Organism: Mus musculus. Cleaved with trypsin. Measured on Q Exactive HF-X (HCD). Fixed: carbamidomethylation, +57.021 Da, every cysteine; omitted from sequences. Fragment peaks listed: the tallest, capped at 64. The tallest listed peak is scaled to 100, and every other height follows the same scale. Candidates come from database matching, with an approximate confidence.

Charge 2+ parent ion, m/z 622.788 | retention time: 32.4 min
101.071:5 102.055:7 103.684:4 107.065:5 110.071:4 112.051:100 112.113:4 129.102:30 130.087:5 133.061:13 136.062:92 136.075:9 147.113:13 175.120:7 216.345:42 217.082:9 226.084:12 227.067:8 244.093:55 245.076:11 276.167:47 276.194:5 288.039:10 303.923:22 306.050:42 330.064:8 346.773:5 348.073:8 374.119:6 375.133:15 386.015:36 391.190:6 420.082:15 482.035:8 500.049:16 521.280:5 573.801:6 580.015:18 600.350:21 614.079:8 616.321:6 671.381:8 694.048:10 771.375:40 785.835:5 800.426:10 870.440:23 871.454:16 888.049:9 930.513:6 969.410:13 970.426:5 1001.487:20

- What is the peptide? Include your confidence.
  {"DQMVGSHVDTR": "99%"}

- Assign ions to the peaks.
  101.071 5 Imm-Q
102.055 7 ?
103.684 4 ?
107.065 5 ?
110.071 4 Imm-H
112.051 100 ?
112.113 4 ?
129.102 30 ?
130.087 5 ?
133.061 13 ?
136.062 92 ?
136.075 9 ?
147.113 13 ?
175.120 7 y(1)
216.345 42 ?
217.082 9 ?
226.084 12 b(2)-H2O
227.067 8 b(2)-NH3
244.093 55 b(2)
245.076 11 ?
276.167 47 y(2)
276.194 5 ?
288.039 10 ?
303.923 22 ?
306.050 42 ?
330.064 8 ?
346.773 5 ?
348.073 8 ?
374.119 6 ?
375.133 15 b(3)
386.015 36 ?
391.190 6 y(3)
420.082 15 ?
482.035 8 ?
500.049 16 ?
521.280 5 ?
573.801 6 ?
580.015 18 ?
600.350 21 ?
614.079 8 ?
616.321 6 ?
671.381 8 ?
694.048 10 ?
771.375 40 y(7)
785.835 5 ?
800.426 10 ?
870.440 23 y(8)
871.454 16 ?
888.049 9 ?
930.513 6 ?
969.410 13 b(9)
970.426 5 ?
1001.487 20 y(9)

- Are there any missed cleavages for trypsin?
  Missed cleavages: none.

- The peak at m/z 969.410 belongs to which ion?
  Ion b(9) is the peak at m/z 969.410: the first 9 residues (DQMVGSHVD), charge 1+.

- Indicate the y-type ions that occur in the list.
  y1, y2, y3, y7, y8 and y9.